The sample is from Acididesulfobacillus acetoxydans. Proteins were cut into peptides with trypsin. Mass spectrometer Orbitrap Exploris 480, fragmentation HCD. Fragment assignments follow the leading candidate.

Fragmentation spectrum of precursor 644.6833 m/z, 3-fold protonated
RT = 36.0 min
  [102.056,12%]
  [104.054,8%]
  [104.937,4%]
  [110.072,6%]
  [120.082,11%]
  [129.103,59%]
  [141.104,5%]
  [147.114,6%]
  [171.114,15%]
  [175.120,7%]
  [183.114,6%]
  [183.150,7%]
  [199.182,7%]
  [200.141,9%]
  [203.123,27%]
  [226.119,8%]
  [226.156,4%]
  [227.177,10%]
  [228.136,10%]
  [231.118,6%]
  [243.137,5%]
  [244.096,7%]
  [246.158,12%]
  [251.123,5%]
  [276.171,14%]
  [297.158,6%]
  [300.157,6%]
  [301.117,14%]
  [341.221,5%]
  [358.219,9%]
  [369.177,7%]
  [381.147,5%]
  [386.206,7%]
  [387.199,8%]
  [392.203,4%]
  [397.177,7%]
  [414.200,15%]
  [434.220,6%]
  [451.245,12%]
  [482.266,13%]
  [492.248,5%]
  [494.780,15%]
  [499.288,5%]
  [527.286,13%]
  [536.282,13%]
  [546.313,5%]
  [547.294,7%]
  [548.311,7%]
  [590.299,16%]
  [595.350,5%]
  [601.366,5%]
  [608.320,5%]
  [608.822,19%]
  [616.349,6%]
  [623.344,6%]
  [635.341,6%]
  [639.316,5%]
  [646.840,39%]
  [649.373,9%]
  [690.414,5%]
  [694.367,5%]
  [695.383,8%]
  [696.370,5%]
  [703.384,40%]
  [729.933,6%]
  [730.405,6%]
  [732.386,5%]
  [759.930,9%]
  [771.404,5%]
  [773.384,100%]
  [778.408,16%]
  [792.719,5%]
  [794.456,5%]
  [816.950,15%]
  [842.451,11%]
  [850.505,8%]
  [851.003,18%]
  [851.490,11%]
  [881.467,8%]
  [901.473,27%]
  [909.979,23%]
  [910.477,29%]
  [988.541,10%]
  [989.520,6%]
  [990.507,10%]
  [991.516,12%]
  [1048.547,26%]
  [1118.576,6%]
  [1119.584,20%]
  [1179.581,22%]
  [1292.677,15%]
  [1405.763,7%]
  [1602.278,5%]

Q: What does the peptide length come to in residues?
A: The peptide has 17 residues.

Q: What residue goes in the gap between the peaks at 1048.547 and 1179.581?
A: Here the gap is 131.034, a match for methionine (M) with its residue mass of 131.040.

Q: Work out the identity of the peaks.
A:
102.056 E immonium
104.054 M immonium
120.082 F immonium
171.114 b(2)
175.120 y(1)
199.182 int(IL-28)
200.141 int(NI-28)
226.156 int(KP)
227.177 int(IL)
228.136 int(NI)
244.096 int(EN)
246.158 y(2)
276.171 int(FK)
300.157 b(3)
301.117 int(GEN)
341.221 int(NIL)
358.219 int(LLM)
386.206 a(4)
387.199 y(7)^2
392.203 int(LMF)
397.177 b(4)-17
414.200 b(4)
451.245 y(8)^2
499.288 a(5)
527.286 b(5)
547.294 y(5)
590.299 y(10)^2
623.344 b(6)-17
646.840 y(11)^2
703.384 y(12)^2
759.930 y(13)^2
773.384 y(7)
816.950 y(14)^2
881.467 y(15)^2
901.473 y(8)
909.979 y(16)^2
910.477 y(16)^2 M+1
1048.547 y(9)
1179.581 y(10)
1292.677 y(11)
1405.763 y(12)

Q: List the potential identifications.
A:
  LGENILLMFKPETAEAR [almost certain]